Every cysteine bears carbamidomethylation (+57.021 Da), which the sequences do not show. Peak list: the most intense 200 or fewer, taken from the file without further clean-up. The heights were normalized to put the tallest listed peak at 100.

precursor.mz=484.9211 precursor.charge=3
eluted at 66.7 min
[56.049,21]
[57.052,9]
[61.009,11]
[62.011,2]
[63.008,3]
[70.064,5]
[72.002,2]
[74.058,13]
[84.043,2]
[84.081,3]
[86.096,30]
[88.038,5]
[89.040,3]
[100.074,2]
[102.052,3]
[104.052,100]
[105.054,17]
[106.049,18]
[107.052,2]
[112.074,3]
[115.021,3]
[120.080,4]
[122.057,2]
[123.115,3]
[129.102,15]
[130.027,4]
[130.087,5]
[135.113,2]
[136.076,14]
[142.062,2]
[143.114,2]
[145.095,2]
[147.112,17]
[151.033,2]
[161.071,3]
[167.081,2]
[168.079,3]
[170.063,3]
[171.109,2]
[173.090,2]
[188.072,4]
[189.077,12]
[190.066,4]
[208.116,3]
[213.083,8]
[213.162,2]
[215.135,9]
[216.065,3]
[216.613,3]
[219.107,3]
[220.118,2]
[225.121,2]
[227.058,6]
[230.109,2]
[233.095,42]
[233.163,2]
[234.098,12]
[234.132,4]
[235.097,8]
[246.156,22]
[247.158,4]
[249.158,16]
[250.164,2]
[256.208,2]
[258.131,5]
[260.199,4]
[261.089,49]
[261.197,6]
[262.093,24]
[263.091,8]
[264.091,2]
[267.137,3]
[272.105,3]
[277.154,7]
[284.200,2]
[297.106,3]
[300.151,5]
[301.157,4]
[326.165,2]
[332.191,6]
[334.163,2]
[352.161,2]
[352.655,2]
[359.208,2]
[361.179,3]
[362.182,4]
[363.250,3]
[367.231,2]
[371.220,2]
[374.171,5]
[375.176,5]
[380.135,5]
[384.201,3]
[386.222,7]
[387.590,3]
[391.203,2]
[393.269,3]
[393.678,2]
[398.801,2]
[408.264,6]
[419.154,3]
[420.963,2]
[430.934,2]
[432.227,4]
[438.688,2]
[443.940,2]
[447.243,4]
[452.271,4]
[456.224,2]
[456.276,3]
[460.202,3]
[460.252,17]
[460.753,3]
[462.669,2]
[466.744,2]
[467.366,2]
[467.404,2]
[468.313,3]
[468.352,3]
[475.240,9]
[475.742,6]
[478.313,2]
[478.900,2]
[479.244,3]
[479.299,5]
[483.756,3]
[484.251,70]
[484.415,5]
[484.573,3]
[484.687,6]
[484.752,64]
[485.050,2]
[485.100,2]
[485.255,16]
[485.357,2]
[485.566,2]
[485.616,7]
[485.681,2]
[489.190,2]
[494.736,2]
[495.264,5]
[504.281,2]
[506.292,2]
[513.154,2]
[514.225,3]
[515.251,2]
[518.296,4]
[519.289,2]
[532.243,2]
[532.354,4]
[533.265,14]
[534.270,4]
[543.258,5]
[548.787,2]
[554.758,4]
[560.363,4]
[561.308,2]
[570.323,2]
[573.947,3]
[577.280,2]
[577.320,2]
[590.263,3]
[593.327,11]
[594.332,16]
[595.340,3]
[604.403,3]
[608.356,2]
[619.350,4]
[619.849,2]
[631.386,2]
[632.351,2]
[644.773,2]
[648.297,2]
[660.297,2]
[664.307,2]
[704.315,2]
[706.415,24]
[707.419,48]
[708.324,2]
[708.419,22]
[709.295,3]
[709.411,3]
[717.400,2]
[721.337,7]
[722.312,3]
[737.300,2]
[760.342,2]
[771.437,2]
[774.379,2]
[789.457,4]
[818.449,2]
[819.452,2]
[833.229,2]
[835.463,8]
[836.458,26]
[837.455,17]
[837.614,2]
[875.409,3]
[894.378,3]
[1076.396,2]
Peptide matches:
#1 YLGLLATGMTADAR, 98%
Calculated monoisotopic mass: 1451.7442 Da
Precursor error: -1.9 ppm
Matched intensity: 22%
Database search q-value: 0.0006
Stretches of unproven order: Y1-L2, G3-A6, A13-R14
What each peak is:
86.096: imm(L/I)
88.038: imm(D)
104.052: imm(M)
105.054: imm(M) isotope
136.076: imm(Y)
216.613: y4++
246.156: y2
247.158: y2 isotope
249.158: a2
250.164: a2 isotope
258.131: y5-H2O++
267.137: y5++
277.154: b2
352.161: y7-H2O++
352.655: y7-NH3++
361.179: y3
432.227: y4
479.244: p-NH3+++
515.251: y5-H2O
533.265: y5
534.270: y5 isotope
631.386: b6
664.307: y6
704.315: y7-NH3
721.337: y7
771.437: b8-H2O
789.457: b8
875.409: y9-H2O

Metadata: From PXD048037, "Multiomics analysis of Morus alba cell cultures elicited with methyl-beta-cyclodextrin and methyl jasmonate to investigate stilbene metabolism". Sample: Morus alba. Sample details: material: suspension culture cells; extract: total protein, phenol extraction, tryptic digest; treatment: control (unelicited); time: 72 h. Digestion protease: trypsin. Instrument used: 6550 iFunnel Q-TOF LC/MS. Fragmentation used: CID.